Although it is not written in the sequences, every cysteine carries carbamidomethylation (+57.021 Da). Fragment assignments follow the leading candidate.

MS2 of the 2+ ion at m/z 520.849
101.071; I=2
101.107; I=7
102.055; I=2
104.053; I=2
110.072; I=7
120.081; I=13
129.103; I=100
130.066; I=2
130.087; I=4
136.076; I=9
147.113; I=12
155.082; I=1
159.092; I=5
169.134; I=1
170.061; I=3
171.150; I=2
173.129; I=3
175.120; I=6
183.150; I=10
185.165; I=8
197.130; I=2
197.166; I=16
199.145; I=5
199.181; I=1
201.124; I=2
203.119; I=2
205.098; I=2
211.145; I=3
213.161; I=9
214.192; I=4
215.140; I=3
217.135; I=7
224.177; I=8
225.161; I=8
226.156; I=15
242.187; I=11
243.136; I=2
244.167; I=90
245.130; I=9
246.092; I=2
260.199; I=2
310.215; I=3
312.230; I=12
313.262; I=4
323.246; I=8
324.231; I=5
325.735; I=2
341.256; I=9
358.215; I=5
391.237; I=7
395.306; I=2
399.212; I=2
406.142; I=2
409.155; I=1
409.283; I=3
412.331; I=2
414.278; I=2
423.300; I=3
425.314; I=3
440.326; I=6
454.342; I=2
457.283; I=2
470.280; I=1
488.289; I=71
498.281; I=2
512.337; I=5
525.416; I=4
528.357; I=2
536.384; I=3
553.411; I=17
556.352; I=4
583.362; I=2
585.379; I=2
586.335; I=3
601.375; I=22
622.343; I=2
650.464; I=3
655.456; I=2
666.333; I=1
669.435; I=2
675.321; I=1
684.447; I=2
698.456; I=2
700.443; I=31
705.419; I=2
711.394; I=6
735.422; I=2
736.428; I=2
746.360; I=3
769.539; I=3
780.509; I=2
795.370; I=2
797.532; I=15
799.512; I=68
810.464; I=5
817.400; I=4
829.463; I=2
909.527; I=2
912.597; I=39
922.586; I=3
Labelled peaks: {"y1 +K": 147.113, "y2 +P": 244.167, "y3 +F": 391.237, "y4 +P": 488.289, "y5 +L": 601.375, "y6 +V": 700.443, "y7 +V": 799.512, "y8 +L": 912.597, "b2 +KL": 242.187, "b3 +V": 341.256, "b4 +V": 440.326, "b5 +L": 553.411, "b6 +P": 650.464, "b6^2": 325.735, "b7 +F": 797.532, "y1-18": 129.103, "y1-17": 130.087, "y2-18": 226.156, "y4-18": 470.280, "b2-18": 224.177, "b2-17": 225.161, "b3-18": 323.246, "b3-17": 324.231, "b4-17": 423.300, "b5-17": 536.384, "b7-17": 780.509, "a1": 101.107, "a2": 214.192, "a3": 313.262, "a4": 412.331, "a5": 525.416, "a7": 769.539, "prec-17^2": 512.337, "internal-VV-28": 171.150, "internal-LP-28": 183.150, "internal-LV-28": 185.165, "internal-VV": 199.145, "internal-LP": 211.145, "internal-LV": 213.161, "internal-PF-28": 217.135, "internal-PF": 245.130, "internal-VLP": 310.215, "internal-LVV": 312.230, "internal-LPF": 358.215, "internal-VVLP": 409.283, "internal-LVVL": 425.314, "internal-VLPF": 457.283, "Imm-F": 120.081}
Best match: KLVVLPFPK
Match probability: 99%
Elemental formula: C53H89N11O10; Calculated monoisotopic mass: 1039.6794 Da; Intensity explained: 82%; Bonds covered: 8 of 8; From protein: Fetuin-B (FETUB, A0A6J2CI66); Protein positions: 354-362; Protein's organism: Zalophus californianus; Neutral mass: 1039.683 Da; Order not fixed by the main ion series: none

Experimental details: The sample derives from Zalophus californianus. Proteomics of cerebrospinal fluid from stranded California sea lions to find candidate biomarkers of domoic acid toxicosis. Animals were grouped as acute toxicosis (n=8), chronic toxicosis (n=19) or no toxicosis (n=13), with 40 post-mortem CSF samples analysed label-free. Sample details: material: cerebrospinal fluid; setting: stranded animals in rehabilitation, collected post-mortem. Protein cleavage by trypsin. The mass spectrometer used for acquisition was Orbitrap Fusion Lumos.